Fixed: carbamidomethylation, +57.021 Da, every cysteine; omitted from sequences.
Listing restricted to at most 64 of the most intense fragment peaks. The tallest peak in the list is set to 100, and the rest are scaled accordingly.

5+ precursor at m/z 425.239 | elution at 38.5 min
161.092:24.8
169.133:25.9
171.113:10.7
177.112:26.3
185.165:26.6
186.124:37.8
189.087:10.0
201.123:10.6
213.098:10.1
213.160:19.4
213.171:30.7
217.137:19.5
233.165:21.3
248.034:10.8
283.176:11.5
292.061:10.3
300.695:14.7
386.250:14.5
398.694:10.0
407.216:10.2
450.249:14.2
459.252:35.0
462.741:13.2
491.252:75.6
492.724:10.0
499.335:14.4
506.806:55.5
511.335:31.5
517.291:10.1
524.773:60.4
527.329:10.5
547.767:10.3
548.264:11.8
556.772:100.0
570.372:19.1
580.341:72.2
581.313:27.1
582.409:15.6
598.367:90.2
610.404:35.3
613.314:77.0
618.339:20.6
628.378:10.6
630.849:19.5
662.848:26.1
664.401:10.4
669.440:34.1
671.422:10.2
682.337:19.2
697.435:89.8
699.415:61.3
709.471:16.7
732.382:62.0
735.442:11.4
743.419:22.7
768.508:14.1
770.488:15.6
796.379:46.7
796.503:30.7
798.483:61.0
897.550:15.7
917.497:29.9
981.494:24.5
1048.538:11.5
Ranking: {"TSLRGLAVVLMGKNTMM(+15.99)RK": 0.80, "TSLRGLAVVLMGKNTM(+15.99)MRK": 0.20}
Source protein: Large ribosomal subunit protein uL10 (RpLP0, P19889) | Measured neutral mass: 2121.159 Da
Peak annotations for the leading candidate: a2 at 161.092, b2 at 189.087, y3-CH4SO at 386.250, y6 2+ at 398.694, y3 at 450.249, y8-CH4SO 2+ at 459.252, y7 2+ at 462.741, y8 2+ at 491.252, y4-CH4SO at 517.291, y9-CH4SO 2+ at 524.773, y9-H2O 2+ at 547.767, y9-NH3 2+ at 548.264, y9 2+ at 556.772, y10-CH4SO 2+ at 581.313, y10 2+ at 613.314, y5-CH4SO at 618.339, b6 at 628.378, y11-CH4SO 2+ at 630.849, y11 2+ at 662.848, a7 at 671.422, y5 at 682.337, b7 at 699.415, y6-CH4SO at 732.382, a8 at 770.488, y6 at 796.379, b8 at 798.483, b9 at 897.550, y8-CH4SO at 917.497, y8 at 981.494, y9-CH4SO at 1048.538

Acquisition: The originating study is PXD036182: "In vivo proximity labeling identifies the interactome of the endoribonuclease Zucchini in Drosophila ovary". The biological source of the sample is Drosophila melanogaster. Sample conditions: material: ovary; genotype: transgenic Zucchini-TurboID; treatment: bait: Zucchini-TurboID; extract: streptavidin-enriched biotinylated peptides. The proteins were cleaved with trypsin. Fragmentation by HCD; spectra measured on Orbitrap Eclipse.